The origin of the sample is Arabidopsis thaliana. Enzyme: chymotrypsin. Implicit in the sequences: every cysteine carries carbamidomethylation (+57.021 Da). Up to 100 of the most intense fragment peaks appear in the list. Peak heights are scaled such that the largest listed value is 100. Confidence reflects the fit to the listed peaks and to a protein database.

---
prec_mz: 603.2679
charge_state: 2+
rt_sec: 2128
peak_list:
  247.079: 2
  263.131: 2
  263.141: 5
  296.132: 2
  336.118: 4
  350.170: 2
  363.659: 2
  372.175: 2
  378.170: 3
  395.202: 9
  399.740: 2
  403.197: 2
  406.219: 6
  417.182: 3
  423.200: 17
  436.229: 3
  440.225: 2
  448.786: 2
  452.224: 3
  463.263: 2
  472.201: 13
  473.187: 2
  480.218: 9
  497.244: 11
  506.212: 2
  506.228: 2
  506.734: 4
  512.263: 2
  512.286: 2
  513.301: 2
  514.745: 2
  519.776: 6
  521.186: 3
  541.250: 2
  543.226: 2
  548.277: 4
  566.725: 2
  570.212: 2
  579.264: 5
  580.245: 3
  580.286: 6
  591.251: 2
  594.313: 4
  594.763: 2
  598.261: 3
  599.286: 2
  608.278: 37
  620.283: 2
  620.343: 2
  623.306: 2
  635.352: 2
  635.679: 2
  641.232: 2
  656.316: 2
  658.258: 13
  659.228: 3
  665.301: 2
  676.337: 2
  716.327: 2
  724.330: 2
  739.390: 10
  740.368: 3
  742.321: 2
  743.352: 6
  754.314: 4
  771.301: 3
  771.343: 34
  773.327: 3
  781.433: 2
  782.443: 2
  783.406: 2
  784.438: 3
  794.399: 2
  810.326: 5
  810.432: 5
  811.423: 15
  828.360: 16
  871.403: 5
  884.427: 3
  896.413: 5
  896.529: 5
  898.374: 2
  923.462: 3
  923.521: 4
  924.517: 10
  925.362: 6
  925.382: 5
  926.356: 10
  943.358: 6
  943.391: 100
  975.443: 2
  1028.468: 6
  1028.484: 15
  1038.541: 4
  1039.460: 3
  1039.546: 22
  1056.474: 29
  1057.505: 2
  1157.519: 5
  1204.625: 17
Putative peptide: GDIHGQYGDLM 99%
PTMs: none
Precursor error: +2.5 ppm
Intensity explained: 55%
Bonds covered: 7 of 10
Cleavage: one end was not made by the enzyme
Order not fixed by the main ion series: G1-H4
Labelled peaks:
mz,ion
263.141,y2 +LM
378.170,y3 +D
598.261,y5 +YG
423.200,b4
480.218,b5 +G
608.278,b6 +Q
771.343,b7 +Y
828.360,b8 +G
943.391,b9 +D
472.201,b9++
1056.474,b10 +L
417.182,y4-H2O
580.245,y5-H2O
591.251,b6-NH3
296.132,b6-NH3++
754.314,b7-NH3
925.382,b9-H2O
926.356,b9-NH3
1039.460,b10-NH3
395.202,a4
452.224,a5
580.286,a6
743.352,a7
1028.484,a10
594.763,p-NH3++
336.118,int. YGD
436.229,int. IHGQ